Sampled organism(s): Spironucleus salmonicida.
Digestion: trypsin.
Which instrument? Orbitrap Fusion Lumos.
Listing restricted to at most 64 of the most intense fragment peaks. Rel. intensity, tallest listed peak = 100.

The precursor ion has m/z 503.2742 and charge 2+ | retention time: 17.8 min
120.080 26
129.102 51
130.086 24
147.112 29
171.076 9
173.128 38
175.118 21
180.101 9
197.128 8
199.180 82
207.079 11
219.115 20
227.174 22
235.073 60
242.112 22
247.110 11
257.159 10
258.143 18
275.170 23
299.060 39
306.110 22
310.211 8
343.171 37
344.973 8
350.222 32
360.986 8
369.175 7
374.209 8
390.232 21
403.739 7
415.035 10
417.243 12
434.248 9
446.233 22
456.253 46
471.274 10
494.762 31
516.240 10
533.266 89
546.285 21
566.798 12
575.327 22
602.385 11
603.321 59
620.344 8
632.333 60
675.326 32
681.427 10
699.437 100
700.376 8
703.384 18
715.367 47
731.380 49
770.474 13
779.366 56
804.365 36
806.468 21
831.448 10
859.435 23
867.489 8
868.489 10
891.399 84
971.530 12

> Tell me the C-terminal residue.
The residue is lysine (K).

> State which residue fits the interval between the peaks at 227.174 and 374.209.
It works out to 147.035, which fits methionine (M) with oxidation (residue mass 147.035).

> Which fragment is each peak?
y1 +K: 147.112
y2 +Q: 275.170
y4 +GN: 446.233
y5 +S: 533.266
y6 +V: 632.333
y7 +M[+15.9949]: 779.366
b2 +LL: 227.174
b3 +M[+15.9949]: 374.209
b8: 859.435
y1-H2O: 129.102
y1-NH3: 130.086
y2-H2O: 257.159
y2-NH3: 258.143
y5-NH3: 516.240
y7-CH4SO: 715.367
b3-CH4SO: 310.211
a2: 199.180
parent-CH4SO²⁺: 471.274
parent-NH3²⁺: 494.762

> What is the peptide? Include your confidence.
  LLM[+15.9949]VSGNQK [99%]
Looks chimeric with: LSEEEIER/2 at m/z 502.75, with y1 175.118, y3 417.243, y4 546.285, y5 675.326, y6 804.365, y7 891.399